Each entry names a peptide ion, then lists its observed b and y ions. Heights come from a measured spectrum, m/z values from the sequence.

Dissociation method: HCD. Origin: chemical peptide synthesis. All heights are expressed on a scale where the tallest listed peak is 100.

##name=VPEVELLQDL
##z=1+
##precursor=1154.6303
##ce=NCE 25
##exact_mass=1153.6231
MZ         Abundance  ion
--------------------------------
197.128    5          b2
326.171    27         b3
375.187    9          y3
425.239    11         b4
488.271    7          y4
554.282    48         b5
601.356    8          y5
667.366    99         b6
730.398    9          y6
780.450    100        b7
908.509    79         b8
1023.536   80         b9
1055.562   11         y9
$$$$

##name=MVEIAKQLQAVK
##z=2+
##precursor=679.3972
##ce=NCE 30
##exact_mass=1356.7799
MZ         Abundance  ion
--------------------------------
147.113    42         y1
231.116    80         b2
246.181    22         y2
317.218    22         y3
360.159    100        b3
407.761    2          y7 2+
443.279    8          y8 2+
445.277    12         y4
473.243    20         b4
499.821    16         y9 2+
521.292    10         b9 2+
544.280    12         b5
556.810    10         b10 2+
558.361    16         y5
564.343    68         y10 2+
613.877    24         y11 2+
672.375    2          b6
686.420    28         y6
800.433    8          b7
814.515    42         y7
885.552    80         y8
913.518    8          b8
998.636    34         y9
1041.576   6          b9
1112.613   12         b10
1127.678   46         y10
1211.682   10         b11
1226.747   2          y11
$$$$

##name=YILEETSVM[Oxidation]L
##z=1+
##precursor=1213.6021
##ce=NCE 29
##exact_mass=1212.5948
MZ         Abundance  ion
--------------------------------
277.155    52         b2
279.137    100        y2
378.206    42         y3
390.239    35         b3
465.238    20         y4
519.281    55         b4
566.285    42         y5
648.324    63         b5
695.328    14         y6
749.372    51         b6
824.371    7          y7
836.404    26         b7
935.472    24         b8
937.455    12         y8
1082.507   16         b9
$$$$

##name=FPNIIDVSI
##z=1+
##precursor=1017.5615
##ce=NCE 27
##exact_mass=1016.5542
MZ         Abundance  ion
--------------------------------
245.128    17         b2
359.171    45         b3
472.255    97         b4
585.340    59         b5
700.366    100        b6
799.435    79         b7
870.493    8          y8
886.467    21         b8
$$$$

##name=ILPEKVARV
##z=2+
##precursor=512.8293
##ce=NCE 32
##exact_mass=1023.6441
MZ         Abundance  ion
--------------------------------
227.175    7          b2
286.698    2          y5 2+
345.224    4          y3
351.219    2          y6 2+
399.745    100        y7 2+
444.293    9          y4
456.287    9          y8 2+
572.388    20         y5
701.430    11         y6
798.483    46         y7
$$$$